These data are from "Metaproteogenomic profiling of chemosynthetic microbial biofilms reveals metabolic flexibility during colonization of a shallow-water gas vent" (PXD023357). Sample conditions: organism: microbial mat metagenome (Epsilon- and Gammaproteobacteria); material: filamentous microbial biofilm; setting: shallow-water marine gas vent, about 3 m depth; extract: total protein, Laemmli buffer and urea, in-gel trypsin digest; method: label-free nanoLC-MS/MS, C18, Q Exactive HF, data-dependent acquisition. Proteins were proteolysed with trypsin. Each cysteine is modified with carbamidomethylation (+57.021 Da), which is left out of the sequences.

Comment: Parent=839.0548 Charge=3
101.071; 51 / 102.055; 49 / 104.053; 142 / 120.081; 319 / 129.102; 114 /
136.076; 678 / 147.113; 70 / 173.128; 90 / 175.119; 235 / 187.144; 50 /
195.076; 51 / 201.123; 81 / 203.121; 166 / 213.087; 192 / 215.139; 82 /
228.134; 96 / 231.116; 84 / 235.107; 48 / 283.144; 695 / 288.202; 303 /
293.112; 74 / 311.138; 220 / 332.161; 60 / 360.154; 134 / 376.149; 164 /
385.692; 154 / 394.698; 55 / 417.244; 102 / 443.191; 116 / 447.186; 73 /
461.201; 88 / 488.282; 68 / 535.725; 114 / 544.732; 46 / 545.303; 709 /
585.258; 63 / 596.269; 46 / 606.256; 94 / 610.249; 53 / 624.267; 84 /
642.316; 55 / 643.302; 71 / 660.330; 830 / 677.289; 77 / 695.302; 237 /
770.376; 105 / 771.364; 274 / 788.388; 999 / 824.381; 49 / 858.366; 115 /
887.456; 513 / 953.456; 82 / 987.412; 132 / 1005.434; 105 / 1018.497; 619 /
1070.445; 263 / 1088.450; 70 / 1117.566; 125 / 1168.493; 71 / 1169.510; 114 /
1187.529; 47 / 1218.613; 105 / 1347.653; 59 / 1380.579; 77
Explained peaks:
- 175.119: y1
- 288.202: y2
- 417.244: y3
- 488.282: y4
- 545.303: y5
- 660.330: y6
- 788.388: y7
- 394.698: y7(2+)
- 887.456: y8
- 1018.497: y9
- 1117.566: y10
- 1218.613: y11
- 1347.653: y12
- 311.138: b2
- 1005.434: b8
- 1168.493: b9
- 642.316: y6-H2O
- 643.302: y6-NH3
- 770.376: y7-H2O
- 771.364: y7-NH3
- 385.692: y7-H2O(2+)
- 1380.579: b11-H2O
- 283.144: a2
- 173.128: TV-CO internal
- 201.123: TV internal
- 203.121: VM-CO internal
- 213.087: PD internal
- 228.134: VQ internal
- 231.116: VM internal
- 235.107: YA internal
- 293.112: YE internal
- 332.161: TVM internal
- 360.154: FPD internal
- 461.201: PDFT internal
- 624.267: PDFTY internal
- 695.302: PDFTYA internal
- 101.071: immonium Q
- 102.055: immonium E
- 104.053: immonium M
- 120.081: immonium F
- 136.076: immonium Y
Assignment: YFPDFTYAYETVMVQN(+0.98)GAELR (secure)
Modified residues: deamidation on N16; Monoisotopic mass: 2514.1413 Da; Precursor mass error: +0.5 ppm; Share of listed intensity explained: 82%; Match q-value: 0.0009